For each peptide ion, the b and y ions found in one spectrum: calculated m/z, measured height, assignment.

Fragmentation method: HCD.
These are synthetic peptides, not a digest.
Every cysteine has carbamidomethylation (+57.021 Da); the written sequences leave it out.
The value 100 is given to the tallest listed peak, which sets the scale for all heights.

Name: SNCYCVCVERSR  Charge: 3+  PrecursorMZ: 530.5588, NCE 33
  694.797/100 = y10++
  533.250/100 = y8++
  614.782/82 = y9++
  453.235/24 = y7++
  202.082/18 = b2
  403.701/15 = y6++
  751.818/6 = y11++
  362.113/5 = b3
  418.252/4 = y3
  175.119/3 = y1
  323.685/2 = y5++
  262.151/2 = y2
  209.630/1 = y3++
  806.394/1 = y6
  274.151/1 = y4++
  646.363/1 = y5
  547.295/1 = y4
  905.462/1 = y7
  1065.493/1 = y8

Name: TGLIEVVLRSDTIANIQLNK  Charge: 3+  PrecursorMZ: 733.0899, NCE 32
  907.013/100 = y16++
  272.160/86 = b3
  963.555/61 = y17++
  842.491/54 = y15++
  261.156/28 = y2
  800.462/28 = y7
  792.957/27 = y14++
  159.076/26 = b2
  374.240/18 = y3
  743.423/17 = y13++
  147.113/16 = y1
  502.298/14 = y4
  729.425/13 = y6
  1014.594/13 = y9
  385.245/11 = b4
  686.881/9 = y12++
  1020.097/7 = y18++
  514.287/7 = b5
  913.547/7 = y8
  131.081/6 = y2++
  1284.716/4 = b12
  712.424/3 = b7
  912.515/3 = b17++
  1216.653/3 = y11
  615.382/3 = y5
  613.356/3 = b6
  1183.668/3 = b11
  592.338/2 = b11++

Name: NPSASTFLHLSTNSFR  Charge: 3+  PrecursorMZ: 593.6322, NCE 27
  705.362/100 = y12++
  740.881/86 = y13++
  784.397/83 = y14++
  711.342/61 = y6
  661.846/51 = y11++
  824.426/45 = y7
  611.322/42 = y10++
  212.103/36 = b2
  481.246/32 = y8++
  832.923/26 = y15++
  537.788/24 = y9++
  624.310/20 = y5
  961.485/17 = y8
  1074.569/15 = y9
  175.119/14 = y1
  523.262/12 = y4
  478.235/9 = b9++

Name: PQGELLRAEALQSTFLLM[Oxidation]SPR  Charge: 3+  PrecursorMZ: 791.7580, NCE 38
  226.119/100 = b2
  619.323/53 = y5
  175.119/52 = y1
  732.407/47 = y6
  1065.569/47 = b10
  533.288/44 = b10++
  272.172/43 = y2
  359.204/39 = y3
  879.476/37 = y7
  1067.555/34 = y9
  994.532/34 = b9
  506.239/34 = y4
  1178.653/34 = b11
  497.769/30 = b9++
  1074.578/23 = y19++
  283.140/22 = b3
  653.859/20 = b12++
  412.183/19 = b4
  980.523/19 = y8
  589.830/15 = b11++
  525.267/13 = b5
  1138.607/10 = y20++
  794.452/8 = b7
  981.546/8 = y17++
  1306.711/7 = b12
  440.241/5 = y7++
  934.517/5 = b17++
  397.730/4 = b7++

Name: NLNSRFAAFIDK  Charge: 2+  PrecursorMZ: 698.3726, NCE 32
  262.140/100 = y2
  1021.521/75 = b9
  147.113/66 = y1
  874.453/57 = b8
  1249.632/45 = b11
  1134.605/37 = b10
  375.224/23 = y3
  522.292/14 = y4
  803.416/13 = b7
  228.134/13 = b2
  1168.611/13 = y10
  585.310/10 = b5
  641.351/8 = y11++
  584.809/8 = y10++
  437.730/8 = b8++
  593.329/7 = y5
  811.435/6 = y7
  511.264/5 = b9++
  1054.568/5 = y9
  732.379/4 = b6
  664.366/4 = y6
  567.806/3 = b10++
  967.536/2 = y8
  342.177/2 = b3
  402.212/2 = b7++

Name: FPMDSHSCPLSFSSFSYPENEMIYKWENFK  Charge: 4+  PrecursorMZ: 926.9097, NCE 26
  864.409/100 = y13++
  989.456/34 = y15++
  1014.504/23 = y7
  962.349/23 = b8
  945.940/23 = y14++
  1062.990/20 = y16++
  723.346/19 = y5
  1150.022/19 = y18++
  630.263/18 = b11++
  1727.810/18 = y13
  1106.506/17 = y17++
  586.747/17 = b10++
  851.441/16 = y6
  530.205/16 = b9++
  1127.588/16 = y8
  481.678/15 = b8++
  1258.629/13 = y9
  147.113/12 = y1
  408.224/10 = y3
  245.128/10 = b2
  1223.557/10 = y19++
  1267.073/9 = y20++
  1172.486/9 = b10
  294.181/8 = y2
  576.608/8 = y13+++
  751.361/6 = y11++
  537.267/6 = y4
  747.313/5 = b13++
  703.797/5 = b12++
  694.339/5 = y10++
  491.196/4 = b4

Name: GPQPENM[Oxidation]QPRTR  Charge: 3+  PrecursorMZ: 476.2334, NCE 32
  572.780/100 = y9++
  636.809/12 = y10++
  155.081/10 = b2
  283.140/5 = b3
  459.732/5 = y7++
  524.254/3 = y8++
  175.119/2 = y1
  402.711/1 = y6++
  529.320/1 = y4
  380.193/1 = b4
  329.193/1 = y5++

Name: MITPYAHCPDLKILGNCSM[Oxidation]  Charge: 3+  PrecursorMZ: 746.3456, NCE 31
  245.132/100 = b2
  166.053/80 = y1
  946.429/70 = y16++
  253.085/58 = y2
  996.952/55 = y17++
  346.180/48 = b3
  413.116/34 = y3
  697.264/22 = y6
  584.180/19 = y5
  814.392/15 = b7
  938.443/15 = y8
  1299.586/14 = b11
  1051.527/14 = y9
  816.371/7 = y14++
  810.348/6 = y7

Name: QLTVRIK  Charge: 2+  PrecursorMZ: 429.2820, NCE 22
  616.414/100 = y5
  242.150/37 = b2
  356.229/31 = b6++
  416.298/19 = y3
  515.366/18 = y4
  308.711/18 = y5++
  147.113/17 = y1
  729.498/11 = y6
  365.253/6 = y6++
  260.197/6 = y2
  711.451/6 = b6
  343.198/5 = b3
  258.187/1 = y4++
  442.266/1 = b4

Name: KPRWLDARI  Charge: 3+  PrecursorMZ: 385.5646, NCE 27
  513.796/100 = y8++
  359.240/23 = y3
  132.102/8 = y1
  568.335/5 = b4
  474.267/5 = y4
  773.430/2 = y6
  465.269/2 = y7++
  288.203/1 = y2

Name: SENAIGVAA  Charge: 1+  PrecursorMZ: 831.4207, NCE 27
  402.162/100 = b4
  671.336/38 = b7
  515.246/31 = b5
  572.267/23 = b6
  331.125/21 = b3
  742.373/17 = b8
  430.266/13 = y5
  217.082/3 = b2
  161.092/3 = y2
  317.182/2 = y4
  615.346/1 = y7
  260.160/1 = y3